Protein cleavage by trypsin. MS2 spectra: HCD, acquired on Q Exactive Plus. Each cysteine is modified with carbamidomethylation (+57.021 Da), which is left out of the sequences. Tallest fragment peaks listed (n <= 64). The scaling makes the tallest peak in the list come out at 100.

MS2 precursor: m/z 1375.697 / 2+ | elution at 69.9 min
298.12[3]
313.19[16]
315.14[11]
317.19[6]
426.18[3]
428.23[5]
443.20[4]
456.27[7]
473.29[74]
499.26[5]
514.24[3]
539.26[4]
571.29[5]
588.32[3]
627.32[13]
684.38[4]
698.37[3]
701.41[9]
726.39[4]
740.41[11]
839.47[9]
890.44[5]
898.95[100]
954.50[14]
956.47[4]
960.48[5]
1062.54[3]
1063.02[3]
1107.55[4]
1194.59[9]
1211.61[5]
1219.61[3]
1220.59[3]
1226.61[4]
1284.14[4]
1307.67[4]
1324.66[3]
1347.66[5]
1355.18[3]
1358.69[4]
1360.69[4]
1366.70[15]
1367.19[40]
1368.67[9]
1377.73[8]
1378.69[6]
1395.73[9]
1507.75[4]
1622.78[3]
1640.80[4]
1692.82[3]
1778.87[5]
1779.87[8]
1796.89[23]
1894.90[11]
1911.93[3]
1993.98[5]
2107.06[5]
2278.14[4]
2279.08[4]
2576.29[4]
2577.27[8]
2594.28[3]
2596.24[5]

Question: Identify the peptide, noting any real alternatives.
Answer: IAQWQLVDSNAEALSFFELDAARR
Match confidence: 99%

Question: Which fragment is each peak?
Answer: 473.29 (y(4)) | 588.32 (y(5)) | 701.41 (y(6)) | 1211.61 (y(10)) | 1395.73 (y(12)) | 698.37 (y(12)^2) | 1796.89 (y(16)) | 898.95 (y(16)^2) | 1911.93 (y(17)) | 956.47 (y(17)^2) | 1062.54 (y(19)^2) | 1219.61 (y(21)^2) | 313.19 (b(3)) | 499.26 (b(4)) | 627.32 (b(5)) | 740.41 (b(6)) | 839.47 (b(7)) | 954.50 (b(8)) | 1226.61 (b(11)) | 2278.14 (b(20)) | 2576.29 (b(23)) | 456.27 (y(4)-NH3) | 571.29 (y(5)-NH3) | 684.38 (y(6)-NH3) | 960.48 (y(8)-NH3) | 1107.55 (y(9)-NH3) | 1194.59 (y(10)-NH3) | 1307.67 (y(11)-NH3) | 1377.73 (y(12)-H2O) | 1378.69 (y(12)-NH3) | 1507.75 (y(13)-NH3) | 1692.82 (y(15)-NH3) | 1778.87 (y(16)-H2O) | 1779.87 (y(16)-NH3) | 890.44 (y(16)-NH3^2) | 1894.90 (y(17)-NH3) | 1993.98 (y(18)-NH3) | 2107.06 (y(19)-NH3) | 1366.70 (precursor-H2O^2) | 1367.19 (precursor-NH3^2) | 315.14 (internal QW) | 428.23 (internal WQL) | 443.20 (internal QWQ) | 514.24 (internal AQWQ) | 2577.27 (b(23) M+1)